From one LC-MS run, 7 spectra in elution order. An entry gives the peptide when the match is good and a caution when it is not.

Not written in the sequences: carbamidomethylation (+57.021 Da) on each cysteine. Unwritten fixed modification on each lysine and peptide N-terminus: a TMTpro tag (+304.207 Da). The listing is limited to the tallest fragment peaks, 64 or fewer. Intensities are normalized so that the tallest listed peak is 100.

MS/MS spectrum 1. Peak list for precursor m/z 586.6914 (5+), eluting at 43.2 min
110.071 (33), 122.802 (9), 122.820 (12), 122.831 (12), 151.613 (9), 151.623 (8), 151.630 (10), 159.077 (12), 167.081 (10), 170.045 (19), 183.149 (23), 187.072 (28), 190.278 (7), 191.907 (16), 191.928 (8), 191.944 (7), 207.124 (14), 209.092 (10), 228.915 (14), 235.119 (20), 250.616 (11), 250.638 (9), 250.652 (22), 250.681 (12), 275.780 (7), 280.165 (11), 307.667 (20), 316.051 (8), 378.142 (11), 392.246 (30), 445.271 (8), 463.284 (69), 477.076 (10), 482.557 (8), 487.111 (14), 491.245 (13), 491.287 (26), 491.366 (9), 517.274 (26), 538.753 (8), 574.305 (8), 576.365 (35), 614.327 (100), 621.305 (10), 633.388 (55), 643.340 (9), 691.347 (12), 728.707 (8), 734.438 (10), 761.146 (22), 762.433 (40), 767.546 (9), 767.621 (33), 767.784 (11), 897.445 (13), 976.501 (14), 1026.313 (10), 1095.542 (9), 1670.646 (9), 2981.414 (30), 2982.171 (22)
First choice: SALGEPIS(+79.97)PTGDHHGLPHQPPASSR
Posterior probability: 0.80
Also possible: SALGEPISPT(+79.97)GDHHGLPHQPPASSR (confidence 0.05)
These differ only in where the modification sits.
Assignments, taking the likeliest candidate:
110.071 33 imm H
122.802 9 ?
122.820 12 ?
122.831 12 ?
151.613 9 ?
151.623 8 ?
151.630 10 ?
159.077 12 ?
167.081 10 ?
170.045 19 ?
183.149 23 ?
187.072 28 ?
190.278 7 ?
191.907 16 ?
191.928 8 ?
191.944 7 ?
207.124 14 ?
209.092 10 ?
228.915 14 ?
235.119 20 ?
250.616 11 ?
250.638 9 ?
250.652 22 ?
250.681 12 ?
275.780 7 ?
280.165 11 ?
307.667 20 y6^2+
316.051 8 ?
378.142 11 internal-PIS(+79.97)
392.246 30 b1
445.271 8 b2-18
463.284 69 b2
477.076 10 ?
482.557 8 ?
487.111 14 ?
491.245 13 ?
491.287 26 ?
491.366 9 ?
517.274 26 y5
538.753 8 ?
574.305 8 ?
576.365 35 b3
614.327 100 y6
621.305 10 ?
633.388 55 b4
643.340 9 ?
691.347 12 ?
728.707 8 ?
734.438 10 a5
761.146 22 ?
762.433 40 b5
767.546 9 ?
767.621 33 ?
767.784 11 ?
897.445 13 ?
976.501 14 y9
1026.313 10 ?
1095.542 9 ?
1670.646 9 ?
2981.414 30 ?
2982.171 22 ?

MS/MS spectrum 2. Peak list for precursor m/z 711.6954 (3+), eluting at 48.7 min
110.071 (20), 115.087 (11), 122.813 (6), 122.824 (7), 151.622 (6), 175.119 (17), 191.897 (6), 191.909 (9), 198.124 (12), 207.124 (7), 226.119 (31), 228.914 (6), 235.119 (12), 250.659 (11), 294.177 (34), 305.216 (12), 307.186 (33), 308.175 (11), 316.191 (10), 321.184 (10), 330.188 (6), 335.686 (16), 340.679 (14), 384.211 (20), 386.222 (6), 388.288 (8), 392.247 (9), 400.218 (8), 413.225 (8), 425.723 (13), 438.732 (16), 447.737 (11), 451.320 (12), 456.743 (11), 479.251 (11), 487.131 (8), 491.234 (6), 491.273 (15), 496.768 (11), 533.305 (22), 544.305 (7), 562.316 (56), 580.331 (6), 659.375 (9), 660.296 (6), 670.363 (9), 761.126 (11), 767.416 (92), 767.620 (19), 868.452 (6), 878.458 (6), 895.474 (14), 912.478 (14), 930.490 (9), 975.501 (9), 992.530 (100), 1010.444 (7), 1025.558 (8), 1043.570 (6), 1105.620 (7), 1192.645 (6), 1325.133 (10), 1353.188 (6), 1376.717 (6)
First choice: STS(+79.97)PPSSLPQPHGSTLR
Posterior probability: 0.75
Also possible: ST(+79.97)SPPSSLPQPHGSTLR (confidence 0.20)
These differ only in where the modification sits.
Assignments, taking the likeliest candidate:
110.071 20 imm H
115.087 11 ?
122.813 6 ?
122.824 7 ?
151.622 6 ?
175.119 17 y1
191.897 6 ?
191.909 9 ?
198.124 12 internal-PQ-28
207.124 7 internal-PH-28
226.119 31 internal-PQ
228.914 6 ?
235.119 12 internal-PH
250.659 11 ?
294.177 34 ?
305.216 12 intact tag
307.186 33 ?
308.175 11 ?
316.191 10 ?
321.184 10 ?
330.188 6 ?
335.686 16 y6^2+
340.679 14 ?
384.211 20 y7^2+
386.222 6 ?
388.288 8 ?
392.247 9 b1
400.218 8 ?
413.225 8 ?
425.723 13 ?
438.732 16 ?
447.737 11 ?
451.320 12 ?
456.743 11 ?
479.251 11 ?
487.131 8 ?
491.234 6 ?
491.273 15 ?
496.768 11 y9^2+
533.305 22 y5
544.305 7 y10-18^2+
562.316 56 b3-98
580.331 6 ?
659.375 9 b4-98
660.296 6 b3
670.363 9 y6
761.126 11 ?
767.416 92 y7
767.620 19 ?
868.452 6 ?
878.458 6 y8-17
895.474 14 y8
912.478 14 ?
930.490 9 b7-98
975.501 9 y9-17
992.530 100 y9
1010.444 7 b7-18
1025.558 8 ?
1043.570 6 b8-98
1105.620 7 y10
1192.645 6 y11
1325.133 10 ?
1353.188 6 ?
1376.717 6 ?

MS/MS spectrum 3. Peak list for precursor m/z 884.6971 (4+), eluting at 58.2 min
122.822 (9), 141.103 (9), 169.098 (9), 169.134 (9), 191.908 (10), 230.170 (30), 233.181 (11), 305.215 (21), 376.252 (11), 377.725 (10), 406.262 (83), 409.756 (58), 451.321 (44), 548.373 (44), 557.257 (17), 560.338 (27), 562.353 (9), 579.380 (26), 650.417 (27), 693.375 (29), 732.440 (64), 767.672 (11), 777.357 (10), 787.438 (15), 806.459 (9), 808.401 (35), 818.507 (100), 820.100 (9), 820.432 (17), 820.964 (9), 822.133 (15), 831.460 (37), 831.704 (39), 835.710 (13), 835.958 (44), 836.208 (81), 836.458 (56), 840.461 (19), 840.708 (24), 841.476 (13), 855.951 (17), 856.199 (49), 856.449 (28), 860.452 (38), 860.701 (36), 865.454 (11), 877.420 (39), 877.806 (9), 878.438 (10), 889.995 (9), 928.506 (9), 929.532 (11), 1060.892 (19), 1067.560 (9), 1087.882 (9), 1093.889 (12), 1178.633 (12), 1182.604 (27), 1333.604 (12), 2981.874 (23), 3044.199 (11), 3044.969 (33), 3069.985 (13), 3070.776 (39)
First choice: ATTDNS(+79.97)PS(+79.97)SKAEDGPAKEEPK
Posterior probability: 0.35
Also possible: ATTDNS(+79.97)PSS(+79.97)KAEDGPAKEEPK (confidence 0.25); ATTDNSPS(+79.97)S(+79.97)KAEDGPAKEEPK (confidence 0.20); something else (confidence 0.20)
These differ only in where the modification sits.
Assignments, taking the likeliest candidate:
122.822 9 ?
141.103 9 ?
169.098 9 ?
169.134 9 ?
191.908 10 ?
230.170 30 ?
233.181 11 ?
305.215 21 intact tag
376.252 11 b1
377.725 10 ?
406.262 83 ?
409.756 58 ?
451.321 44 y1
548.373 44 y2
557.257 17 ?
560.338 27 b3-18
562.353 9 ?
579.380 26 ?
650.417 27 ?
693.375 29 b4
732.440 64 y8^2+
767.672 11 ?
777.357 10 ?
787.438 15 ?
806.459 9 y4
808.401 35 ?
818.507 100 ?
820.100 9 ?
820.432 17 ?
820.964 9 ?
822.133 15 ?
831.460 37 ?
831.704 39 ?
835.710 13 ?
835.958 44 ?
836.208 81 ?
836.458 56 ?
840.461 19 ?
840.708 24 ?
841.476 13 ?
855.951 17 ?
856.199 49 ?
856.449 28 ?
860.452 38 ?
860.701 36 ?
865.454 11 ?
877.420 39 ?
877.806 9 ?
878.438 10 ?
889.995 9 y11^2+
928.506 9 ?
929.532 11 ?
1060.892 19 ?
1067.560 9 ?
1087.882 9 ?
1093.889 12 ?
1178.633 12 ?
1182.604 27 ?
1333.604 12 ?
2981.874 23 ?
3044.199 11 ?
3044.969 33 ?
3069.985 13 ?
3070.776 39 ?

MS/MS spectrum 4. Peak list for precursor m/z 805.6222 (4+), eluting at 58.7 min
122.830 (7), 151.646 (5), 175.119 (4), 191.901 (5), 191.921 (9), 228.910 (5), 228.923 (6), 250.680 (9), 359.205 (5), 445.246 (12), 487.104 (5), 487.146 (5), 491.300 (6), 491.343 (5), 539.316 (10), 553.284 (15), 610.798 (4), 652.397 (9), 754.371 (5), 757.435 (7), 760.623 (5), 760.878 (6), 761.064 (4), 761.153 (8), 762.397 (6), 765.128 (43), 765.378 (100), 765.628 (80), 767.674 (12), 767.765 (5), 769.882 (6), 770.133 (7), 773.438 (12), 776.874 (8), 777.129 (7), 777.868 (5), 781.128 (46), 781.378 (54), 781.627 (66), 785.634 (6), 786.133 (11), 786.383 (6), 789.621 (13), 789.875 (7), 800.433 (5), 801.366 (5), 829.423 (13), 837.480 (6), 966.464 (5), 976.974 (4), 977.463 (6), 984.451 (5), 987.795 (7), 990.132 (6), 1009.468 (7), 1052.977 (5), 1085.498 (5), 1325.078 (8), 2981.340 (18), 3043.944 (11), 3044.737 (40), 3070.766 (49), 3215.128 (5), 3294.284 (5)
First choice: AYLQGVAEDRDY(+79.97)M(+15.99)SDSEVSSTRPSR
Posterior probability: 0.75
Also possible: AYLQGVAEDRDYM(+15.99)S(+79.97)DSEVSSTRPSR (confidence 0.10)
These differ only in where the modification sits.
Assignments, taking the likeliest candidate:
122.830 7 ?
151.646 5 ?
175.119 4 y1
191.901 5 ?
191.921 9 ?
228.910 5 ?
228.923 6 ?
250.680 9 ?
359.205 5 y3
445.246 12 y8^2+
487.104 5 ?
487.146 5 ?
491.300 6 ?
491.343 5 ?
539.316 10 b2
553.284 15 y10^2+
610.798 4 y11^2+
652.397 9 b3
754.371 5 ?
757.435 7 ?
760.623 5 ?
760.878 6 ?
761.064 4 ?
761.153 8 ?
762.397 6 ?
765.128 43 ?
765.378 100 ?
765.628 80 ?
767.674 12 ?
767.765 5 ?
769.882 6 ?
770.133 7 ?
773.438 12 ?
776.874 8 ?
777.129 7 ?
777.868 5 ?
781.128 46 prec-98^4+
781.378 54 prec-98^4+ 13C
781.627 66 prec-98^4+ 13C2
785.634 6 ?
786.133 11 ?
786.383 6 ?
789.621 13 prec-64^4+
789.875 7 prec-64^4+ 13C
800.433 5 ?
801.366 5 prec-17^4+
829.423 13 ?
837.480 6 b5
966.464 5 ?
976.974 4 ?
977.463 6 ?
984.451 5 ?
987.795 7 ?
990.132 6 ?
1009.468 7 ?
1052.977 5 ?
1085.498 5 ?
1325.078 8 ?
2981.340 18 b24-64
3043.944 11 ?
3044.737 40 ?
3070.766 49 ?
3215.128 5 ?
3294.284 5 ?

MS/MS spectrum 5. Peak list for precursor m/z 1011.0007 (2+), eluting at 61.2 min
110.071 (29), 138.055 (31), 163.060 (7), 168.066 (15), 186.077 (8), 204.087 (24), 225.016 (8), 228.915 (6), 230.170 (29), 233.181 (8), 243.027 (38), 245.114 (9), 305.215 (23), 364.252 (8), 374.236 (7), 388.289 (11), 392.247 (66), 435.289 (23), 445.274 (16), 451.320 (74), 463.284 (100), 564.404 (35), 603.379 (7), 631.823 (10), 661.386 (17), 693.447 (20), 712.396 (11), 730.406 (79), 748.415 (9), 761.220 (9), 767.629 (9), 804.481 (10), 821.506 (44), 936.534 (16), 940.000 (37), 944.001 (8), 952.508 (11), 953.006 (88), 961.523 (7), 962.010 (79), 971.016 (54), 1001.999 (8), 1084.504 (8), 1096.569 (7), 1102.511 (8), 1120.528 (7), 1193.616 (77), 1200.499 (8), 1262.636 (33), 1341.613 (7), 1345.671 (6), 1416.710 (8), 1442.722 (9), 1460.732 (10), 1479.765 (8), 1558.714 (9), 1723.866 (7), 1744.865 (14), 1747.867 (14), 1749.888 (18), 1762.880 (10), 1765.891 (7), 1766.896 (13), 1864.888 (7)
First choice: SAPTS(+79.97)PCDQELK
Posterior probability: 0.99
Assignments:
110.071 29 ?
138.055 31 ?
163.060 7 ?
168.066 15 ?
186.077 8 ?
204.087 24 ?
225.016 8 ?
228.915 6 ?
230.170 29 ?
233.181 8 ?
243.027 38 ?
245.114 9 ?
305.215 23 intact tag
364.252 8 a1
374.236 7 ?
388.289 11 ?
392.247 66 b1
435.289 23 a2
445.274 16 b2-18
451.320 74 y1
463.284 100 b2
564.404 35 y2
603.379 7 ?
631.823 10 y8-98^2+
661.386 17 b4
693.447 20 y3
712.396 11 ?
730.406 79 b5-98
748.415 9 ?
761.220 9 ?
767.629 9 ?
804.481 10 y4-17
821.506 44 y4
936.534 16 y5
940.000 37 ?
944.001 8 ?
952.508 11 ?
953.006 88 ?
961.523 7 ?
962.010 79 prec-98^2+
971.016 54 ?
1001.999 8 prec-18^2+
1084.504 8 ?
1096.569 7 y6
1102.511 8 b8-98
1120.528 7 ?
1193.616 77 y7
1200.499 8 b8
1262.636 33 y8-98
1341.613 7 ?
1345.671 6 ?
1416.710 8 ?
1442.722 9 ?
1460.732 10 y10-98
1479.765 8 ?
1558.714 9 y10
1723.866 7 ?
1744.865 14 ?
1747.867 14 ?
1749.888 18 ?
1762.880 10 ?
1765.891 7 ?
1766.896 13 ?
1864.888 7 ?

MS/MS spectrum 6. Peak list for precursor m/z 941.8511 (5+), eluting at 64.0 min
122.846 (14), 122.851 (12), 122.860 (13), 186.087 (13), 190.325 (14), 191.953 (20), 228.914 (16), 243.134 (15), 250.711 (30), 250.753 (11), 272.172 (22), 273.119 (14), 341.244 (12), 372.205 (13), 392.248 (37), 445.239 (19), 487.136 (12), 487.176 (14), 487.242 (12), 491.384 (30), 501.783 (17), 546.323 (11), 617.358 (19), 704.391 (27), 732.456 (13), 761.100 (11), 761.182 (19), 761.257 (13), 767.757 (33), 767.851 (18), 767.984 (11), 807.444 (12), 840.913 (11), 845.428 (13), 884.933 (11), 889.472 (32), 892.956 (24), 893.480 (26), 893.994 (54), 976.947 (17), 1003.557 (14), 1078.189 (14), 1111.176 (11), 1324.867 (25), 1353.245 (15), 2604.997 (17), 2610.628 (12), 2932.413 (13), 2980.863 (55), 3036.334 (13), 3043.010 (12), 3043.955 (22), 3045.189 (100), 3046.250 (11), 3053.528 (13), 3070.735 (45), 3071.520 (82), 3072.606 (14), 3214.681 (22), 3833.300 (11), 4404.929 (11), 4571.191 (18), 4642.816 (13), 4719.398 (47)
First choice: SPGASGQLEASS(+79.97)PSQGSVEYKPSPSPVDAGDSDHEGHIPR
Posterior probability: 0.15
Also possible: SPGASGQLEASSPSQGSVEY(+79.97)KPSPSPVDAGDSDHEGHIPR (confidence 0.10); SPGASGQLEASSPSQGSVEYKPS(+79.97)PSPVDAGDSDHEGHIPR (confidence 0.10); SPGASGQLEASSPSQGSVEYKPSPS(+79.97)PVDAGDSDHEGHIPR (confidence 0.10); something else (confidence 0.55)
These differ only in where the modification sits.
Assignments, taking the likeliest candidate:
122.846 14 ?
122.851 12 ?
122.860 13 ?
186.087 13 ?
190.325 14 ?
191.953 20 ?
228.914 16 ?
243.134 15 ?
250.711 30 ?
250.753 11 ?
272.172 22 y2
273.119 14 ?
341.244 12 ?
372.205 13 ?
392.248 37 b1
445.239 19 ?
487.136 12 ?
487.176 14 ?
487.242 12 ?
491.384 30 ?
501.783 17 ?
546.323 11 b3
617.358 19 b4
704.391 27 b5
732.456 13 ?
761.100 11 ?
761.182 19 ?
761.257 13 ?
767.757 33 ?
767.851 18 ?
767.984 11 ?
807.444 12 ?
840.913 11 ?
845.428 13 ?
884.933 11 ?
889.472 32 b7
892.956 24 ?
893.480 26 ?
893.994 54 ?
976.947 17 y19-17^2+
1003.557 14 ?
1078.189 14 ?
1111.176 11 ?
1324.867 25 ?
1353.245 15 ?
2604.997 17 ?
2610.628 12 ?
2932.413 13 ?
2980.863 55 ?
3036.334 13 ?
3043.010 12 ?
3043.955 22 ?
3045.189 100 ?
3046.250 11 ?
3053.528 13 ?
3070.735 45 ?
3071.520 82 ?
3072.606 14 ?
3214.681 22 ?
3833.300 11 ?
4404.929 11 ?
4571.191 18 ?
4642.816 13 ?
4719.398 47 ?

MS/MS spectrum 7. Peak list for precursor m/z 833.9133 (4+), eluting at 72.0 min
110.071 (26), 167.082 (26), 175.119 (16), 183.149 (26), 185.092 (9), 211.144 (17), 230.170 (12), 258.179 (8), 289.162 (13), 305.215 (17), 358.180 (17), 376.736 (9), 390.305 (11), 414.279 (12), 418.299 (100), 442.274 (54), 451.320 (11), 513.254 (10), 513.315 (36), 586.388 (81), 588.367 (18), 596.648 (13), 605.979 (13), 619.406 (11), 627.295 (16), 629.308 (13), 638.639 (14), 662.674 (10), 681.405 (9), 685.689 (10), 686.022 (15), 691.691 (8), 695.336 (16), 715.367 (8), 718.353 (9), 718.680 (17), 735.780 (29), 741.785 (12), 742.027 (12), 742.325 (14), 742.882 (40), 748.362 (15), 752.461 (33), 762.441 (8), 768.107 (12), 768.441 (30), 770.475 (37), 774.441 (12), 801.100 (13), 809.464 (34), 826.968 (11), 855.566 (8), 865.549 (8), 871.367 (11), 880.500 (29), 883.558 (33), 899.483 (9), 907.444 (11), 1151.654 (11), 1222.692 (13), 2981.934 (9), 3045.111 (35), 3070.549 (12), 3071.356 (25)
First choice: HPPEQTNGVHT(+79.97)PPHVASALAGAVS(+79.97)PGALR
Posterior probability: 0.80
Also possible: HPPEQT(+79.97)NGVHTPPHVASALAGAVS(+79.97)PGALR (confidence 0.10)
These differ only in where the modification sits.
Assignments, taking the likeliest candidate:
110.071 26 imm H
167.082 26 ?
175.119 16 y1
183.149 26 ?
185.092 9 ?
211.144 17 ?
230.170 12 ?
258.179 8 ?
289.162 13 ?
305.215 17 intact tag
358.180 17 ?
376.736 9 ?
390.305 11 ?
414.279 12 a1
418.299 100 ?
442.274 54 b1
451.320 11 ?
513.254 10 ?
513.315 36 y5
586.388 81 ?
588.367 18 ?
596.648 13 ?
605.979 13 ?
619.406 11 ?
627.295 16 ?
629.308 13 ?
638.639 14 b14^3+
662.674 10 ?
681.405 9 y7-98
685.689 10 ?
686.022 15 ?
691.691 8 ?
695.336 16 b16^3+
715.367 8 ?
718.353 9 ?
718.680 17 ?
735.780 29 ?
741.785 12 ?
742.027 12 ?
742.325 14 ?
742.882 40 b11-98^2+
748.362 15 ?
752.461 33 ?
762.441 8 ?
768.107 12 ?
768.441 30 ?
770.475 37 ?
774.441 12 ?
801.100 13 ?
809.464 34 y9-98
826.968 11 y18-98^2+
855.566 8 ?
865.549 8 ?
871.367 11 ?
880.500 29 y10-98
883.558 33 ?
899.483 9 ?
907.444 11 y9
1151.654 11 y13-98
1222.692 13 y14-98
2981.934 9 ?
3045.111 35 ?
3070.549 12 ?
3071.356 25 ?

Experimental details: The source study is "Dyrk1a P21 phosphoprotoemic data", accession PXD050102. Species: Mus musculus. Recorded for this sample: material: whole brain; time: postnatal day 21; extract: phosphopeptide immunoaffinity enrichment. Proteolysis was carried out with trypsin. Run on Orbitrap Fusion, fragmented with HCD.